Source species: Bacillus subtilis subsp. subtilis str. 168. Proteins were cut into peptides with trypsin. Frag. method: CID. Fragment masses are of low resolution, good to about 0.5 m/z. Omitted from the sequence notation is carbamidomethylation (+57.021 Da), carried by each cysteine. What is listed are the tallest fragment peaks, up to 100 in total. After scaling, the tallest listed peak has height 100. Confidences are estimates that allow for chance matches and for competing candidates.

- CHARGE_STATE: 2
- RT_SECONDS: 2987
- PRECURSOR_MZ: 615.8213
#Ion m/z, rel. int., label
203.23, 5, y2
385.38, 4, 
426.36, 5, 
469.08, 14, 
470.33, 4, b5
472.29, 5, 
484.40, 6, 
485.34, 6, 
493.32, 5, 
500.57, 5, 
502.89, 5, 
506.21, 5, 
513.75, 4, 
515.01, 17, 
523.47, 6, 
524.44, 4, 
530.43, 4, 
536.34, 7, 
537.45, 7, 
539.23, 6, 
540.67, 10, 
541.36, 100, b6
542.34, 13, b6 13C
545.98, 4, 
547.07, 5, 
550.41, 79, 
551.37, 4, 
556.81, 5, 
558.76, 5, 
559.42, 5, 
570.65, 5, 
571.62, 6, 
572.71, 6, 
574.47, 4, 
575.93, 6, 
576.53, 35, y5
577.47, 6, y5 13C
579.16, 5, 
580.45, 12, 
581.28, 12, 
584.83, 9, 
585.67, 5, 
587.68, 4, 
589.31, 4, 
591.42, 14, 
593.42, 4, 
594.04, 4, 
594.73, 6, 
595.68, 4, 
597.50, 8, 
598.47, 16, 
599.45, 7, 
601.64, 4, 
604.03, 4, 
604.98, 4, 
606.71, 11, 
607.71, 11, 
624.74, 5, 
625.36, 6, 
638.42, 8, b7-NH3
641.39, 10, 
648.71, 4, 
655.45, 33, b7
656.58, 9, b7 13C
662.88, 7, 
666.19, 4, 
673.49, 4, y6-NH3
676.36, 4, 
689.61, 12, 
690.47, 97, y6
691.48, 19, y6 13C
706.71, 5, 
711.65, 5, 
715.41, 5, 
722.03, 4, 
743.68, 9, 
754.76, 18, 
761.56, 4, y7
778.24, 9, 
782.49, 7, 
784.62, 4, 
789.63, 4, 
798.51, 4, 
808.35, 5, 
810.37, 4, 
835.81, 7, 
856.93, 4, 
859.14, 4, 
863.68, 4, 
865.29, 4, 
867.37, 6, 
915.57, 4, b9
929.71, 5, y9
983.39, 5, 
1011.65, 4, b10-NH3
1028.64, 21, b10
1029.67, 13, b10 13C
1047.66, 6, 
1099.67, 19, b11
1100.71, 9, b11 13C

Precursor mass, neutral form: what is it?
The neutral mass is 1229.628 Da, from (m/z − 1.00728) × 2.

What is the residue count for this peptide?
Length: 12 residues.

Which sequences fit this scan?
{"SVDPAANPYLAL": "99%"}

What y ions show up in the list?
y2, y5, y6, y7 and y9.

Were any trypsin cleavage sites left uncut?
There are none.

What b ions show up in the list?
b5, b6, b7, b9, b10 and b11.

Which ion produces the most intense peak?
At m/z 541.36 the ion is b6, which denotes the first 6 residues (SVDPAA), charge 1+.